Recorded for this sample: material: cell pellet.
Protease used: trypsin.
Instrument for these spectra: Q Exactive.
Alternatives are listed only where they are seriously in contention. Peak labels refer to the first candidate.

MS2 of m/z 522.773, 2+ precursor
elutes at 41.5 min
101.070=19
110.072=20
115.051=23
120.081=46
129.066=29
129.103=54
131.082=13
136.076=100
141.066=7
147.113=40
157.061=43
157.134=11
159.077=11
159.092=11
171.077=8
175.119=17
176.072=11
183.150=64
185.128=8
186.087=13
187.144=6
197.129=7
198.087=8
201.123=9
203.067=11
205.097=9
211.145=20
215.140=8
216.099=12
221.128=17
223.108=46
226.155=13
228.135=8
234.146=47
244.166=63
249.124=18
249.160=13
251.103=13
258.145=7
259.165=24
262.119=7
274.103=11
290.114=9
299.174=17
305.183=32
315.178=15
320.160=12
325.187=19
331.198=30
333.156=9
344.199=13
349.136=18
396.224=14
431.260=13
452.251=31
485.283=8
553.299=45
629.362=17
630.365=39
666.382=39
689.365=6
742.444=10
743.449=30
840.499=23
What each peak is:
a_2	101.070
F immonium	120.081
b_2	129.066
y_1-H2O	129.103
Y immonium	136.076
y_1	147.113
b_3-H2O	198.087
b_3	216.099
y_2	234.146
y_3	305.183
int TFA	320.160
y_4	452.251
y_5	553.299
y_6	666.382
Call: AGSYLTFASK
Posterior probability: 0.99
Also possible: none close
Mods: none | Elemental formula: C48H73N11O15 | Theoretical neutral mass: 1043.5288 Da | Share of listed intensity explained: 37% | Bond coverage: 8 of 9 | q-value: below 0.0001 | Protein: Uncharacterized protein (HMPREF9195_01399, A0AA87NSL4) | Neutral mass: 1043.531 Da | Order taken from the database: A1-G2